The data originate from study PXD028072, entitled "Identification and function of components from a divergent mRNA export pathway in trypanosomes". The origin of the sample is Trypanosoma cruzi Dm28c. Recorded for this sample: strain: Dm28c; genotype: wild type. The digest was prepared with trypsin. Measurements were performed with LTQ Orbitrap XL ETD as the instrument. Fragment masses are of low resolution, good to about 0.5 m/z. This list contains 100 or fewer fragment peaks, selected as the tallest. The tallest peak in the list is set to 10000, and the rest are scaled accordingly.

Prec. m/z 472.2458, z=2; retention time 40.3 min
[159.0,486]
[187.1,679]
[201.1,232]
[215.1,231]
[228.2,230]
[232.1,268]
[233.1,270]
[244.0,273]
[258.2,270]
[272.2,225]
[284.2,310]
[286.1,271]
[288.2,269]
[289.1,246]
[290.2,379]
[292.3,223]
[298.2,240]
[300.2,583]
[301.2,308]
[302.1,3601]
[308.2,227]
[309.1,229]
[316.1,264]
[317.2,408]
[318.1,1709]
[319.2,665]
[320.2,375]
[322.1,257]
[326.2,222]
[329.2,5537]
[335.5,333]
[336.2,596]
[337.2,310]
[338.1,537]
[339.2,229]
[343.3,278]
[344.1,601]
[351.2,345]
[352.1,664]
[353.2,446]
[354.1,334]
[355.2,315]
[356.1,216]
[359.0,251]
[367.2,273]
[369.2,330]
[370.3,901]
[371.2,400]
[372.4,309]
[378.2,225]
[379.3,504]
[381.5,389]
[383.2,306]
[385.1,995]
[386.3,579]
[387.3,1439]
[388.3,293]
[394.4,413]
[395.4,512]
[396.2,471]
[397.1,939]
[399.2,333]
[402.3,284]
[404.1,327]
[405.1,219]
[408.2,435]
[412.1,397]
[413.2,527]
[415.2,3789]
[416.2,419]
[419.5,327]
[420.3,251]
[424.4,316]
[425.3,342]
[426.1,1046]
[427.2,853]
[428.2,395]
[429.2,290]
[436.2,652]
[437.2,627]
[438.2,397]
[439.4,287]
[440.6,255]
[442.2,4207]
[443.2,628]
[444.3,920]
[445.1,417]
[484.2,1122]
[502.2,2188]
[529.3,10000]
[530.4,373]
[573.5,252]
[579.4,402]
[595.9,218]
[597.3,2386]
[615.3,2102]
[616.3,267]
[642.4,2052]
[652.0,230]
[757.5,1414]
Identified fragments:
187.1,b2
232.1,y2
284.2,b3-H2O
302.1,b3
329.2,y3
370.3,y7-H2O²⁺
387.3,a4
397.1,b4-H2O
415.2,b4
416.2,b4 isotope
442.2,y4
443.2,y4 isotope
484.2,b5-H2O
502.2,b5
529.3,y5
530.4,y5 isotope
597.3,b6-H2O
615.3,b6
616.3,b6 isotope
642.4,y6
757.5,y7
Peptide matches: {"DADLSLPGR": "almost certain, 99%"}
PTMs: none
Molecular formula: C39H66N12O15
Theoretical neutral mass: 942.4771 Da
Share of listed intensity explained: 59%
Backbone bonds with an ion: 6 of 8
Source protein: Uncharacterized protein (TCDM_10537, V5D2Y5)
Observed mass: 942.477 Da